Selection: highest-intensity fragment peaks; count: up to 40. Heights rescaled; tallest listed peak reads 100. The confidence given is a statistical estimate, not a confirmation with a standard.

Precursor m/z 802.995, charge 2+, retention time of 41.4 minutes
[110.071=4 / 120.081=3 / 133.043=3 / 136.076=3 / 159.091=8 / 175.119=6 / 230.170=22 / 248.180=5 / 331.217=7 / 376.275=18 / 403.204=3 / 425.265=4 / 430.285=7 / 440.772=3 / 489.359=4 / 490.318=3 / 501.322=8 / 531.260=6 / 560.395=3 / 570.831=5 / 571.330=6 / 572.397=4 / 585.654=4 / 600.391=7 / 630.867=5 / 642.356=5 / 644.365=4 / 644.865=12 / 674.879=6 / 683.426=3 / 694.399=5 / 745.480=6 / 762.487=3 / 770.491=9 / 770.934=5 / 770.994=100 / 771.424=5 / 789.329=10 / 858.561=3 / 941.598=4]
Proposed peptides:
#1 [+229.1629]-TVAVM[+15.9949]LGQALK[+229.1629], secure, 99%
Formula: C66[13C]8H131N15[15N]2O19S
Intensity explained: 59%
Bonds covered: 9 of 10
Measured neutral mass: 1603.975 Da
Order not shown by the fragments: G7-Q8
Matched peaks:
376.275,y1
489.359,y2
560.395,y3
745.480,y5
858.561,y6
331.217,b1
430.285,b2
501.322,b3
600.391,b4
941.598,y7-CH4SO
683.426,b5-CH4SO
572.397,a4
770.994,parent-CH4SO(2+)
230.170,whole tag

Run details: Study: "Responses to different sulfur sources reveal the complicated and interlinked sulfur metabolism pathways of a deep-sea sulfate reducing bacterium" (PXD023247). This sample is of Oceanidesulfovibrio marinus origin. Experimental condition: run type: fraction series; strain: CS1; material: cells. Enzyme: trypsin. Peptides were fragmented with HCD and the spectra were recorded on Q Exactive Plus.